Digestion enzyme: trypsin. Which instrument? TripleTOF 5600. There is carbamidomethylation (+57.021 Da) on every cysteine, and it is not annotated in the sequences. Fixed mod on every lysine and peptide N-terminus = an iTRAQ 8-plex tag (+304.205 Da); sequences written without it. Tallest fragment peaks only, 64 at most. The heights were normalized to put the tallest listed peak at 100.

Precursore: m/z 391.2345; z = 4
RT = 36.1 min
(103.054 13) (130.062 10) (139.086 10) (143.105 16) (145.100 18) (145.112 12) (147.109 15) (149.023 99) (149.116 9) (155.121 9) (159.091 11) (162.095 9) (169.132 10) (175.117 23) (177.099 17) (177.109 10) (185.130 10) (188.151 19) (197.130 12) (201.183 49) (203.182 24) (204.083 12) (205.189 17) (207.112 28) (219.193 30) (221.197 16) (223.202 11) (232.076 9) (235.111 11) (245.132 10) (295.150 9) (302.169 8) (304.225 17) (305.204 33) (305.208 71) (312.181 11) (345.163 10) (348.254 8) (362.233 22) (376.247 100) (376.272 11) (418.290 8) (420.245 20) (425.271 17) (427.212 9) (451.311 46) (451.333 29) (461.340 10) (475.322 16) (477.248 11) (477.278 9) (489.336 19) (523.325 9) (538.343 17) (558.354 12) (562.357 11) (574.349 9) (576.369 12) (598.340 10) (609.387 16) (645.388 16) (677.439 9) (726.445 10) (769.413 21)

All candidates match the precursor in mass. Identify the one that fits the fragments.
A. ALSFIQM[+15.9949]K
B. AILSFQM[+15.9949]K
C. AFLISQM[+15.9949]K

Selected: A, ALSFIQM[+15.9949]K. Looking at matched b and y ions, we get 5 for A, 3 for B and 3 for C.

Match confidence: strong
Peak assignments: {"tag ion": 305.208, "a1": 348.254, "b1": 376.247, "y4^2": 420.245, "y1": 451.311, "a2": 461.340, "b2": 489.336, "b3-H2O": 558.354, "b3": 576.369, "y2": 598.340}